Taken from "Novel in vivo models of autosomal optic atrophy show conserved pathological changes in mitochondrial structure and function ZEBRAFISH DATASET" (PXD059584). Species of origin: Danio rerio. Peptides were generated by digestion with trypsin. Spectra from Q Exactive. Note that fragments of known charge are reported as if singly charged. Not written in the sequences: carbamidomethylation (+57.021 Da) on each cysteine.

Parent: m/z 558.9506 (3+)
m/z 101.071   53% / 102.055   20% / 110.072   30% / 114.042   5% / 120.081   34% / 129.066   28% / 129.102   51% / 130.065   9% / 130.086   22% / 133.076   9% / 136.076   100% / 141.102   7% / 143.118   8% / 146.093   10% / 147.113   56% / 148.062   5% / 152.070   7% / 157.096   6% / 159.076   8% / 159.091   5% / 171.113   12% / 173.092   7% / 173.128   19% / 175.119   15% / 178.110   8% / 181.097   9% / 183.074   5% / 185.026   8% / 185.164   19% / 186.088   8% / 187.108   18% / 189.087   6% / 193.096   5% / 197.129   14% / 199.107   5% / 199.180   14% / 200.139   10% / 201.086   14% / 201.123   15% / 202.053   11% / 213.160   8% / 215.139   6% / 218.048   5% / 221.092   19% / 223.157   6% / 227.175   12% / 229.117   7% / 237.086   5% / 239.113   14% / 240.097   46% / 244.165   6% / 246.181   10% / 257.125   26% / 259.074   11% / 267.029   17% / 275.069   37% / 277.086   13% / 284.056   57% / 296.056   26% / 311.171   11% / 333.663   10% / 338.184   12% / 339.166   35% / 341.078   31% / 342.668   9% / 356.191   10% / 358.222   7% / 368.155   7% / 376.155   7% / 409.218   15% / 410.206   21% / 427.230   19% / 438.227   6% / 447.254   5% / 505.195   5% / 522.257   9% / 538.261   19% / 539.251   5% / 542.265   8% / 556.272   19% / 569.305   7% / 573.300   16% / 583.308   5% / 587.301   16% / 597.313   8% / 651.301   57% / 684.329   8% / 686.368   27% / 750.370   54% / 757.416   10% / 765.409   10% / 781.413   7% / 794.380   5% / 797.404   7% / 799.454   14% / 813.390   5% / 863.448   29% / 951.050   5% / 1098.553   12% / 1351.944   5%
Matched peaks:
101.071 → a1
102.055 → imm E
129.102 → y1-18
130.086 → y1-17
147.113 → y1
239.113 → b2-18
240.097 → b2-17
246.181 → y2
257.125 → b2
338.184 → b3-18
339.166 → b3-17
356.191 → b3
376.155 → int VEM[Oxidation]
409.218 → b4-18
410.206 → b4-17
427.230 → b4
505.195 → int VEM[Oxidation]E
522.257 → y4
538.261 → b5-18
539.251 → b5-17
556.272 → b5
587.301 → y5-64
651.301 → y5
684.329 → b6
686.368 → y6-64
750.370 → y6
794.380 → b7-18
799.454 → y7-64
863.448 → y7
Sequence: QQVAEQQLVEM[Oxidation]EVK
Match probability: 99%
Modifications: oxidation on M11; Elemental formula: C70H119N19O26S; Theoretical neutral mass: 1673.8294 Da; Error: +0.3 ppm; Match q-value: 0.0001; Measured neutral mass: 1673.830 Da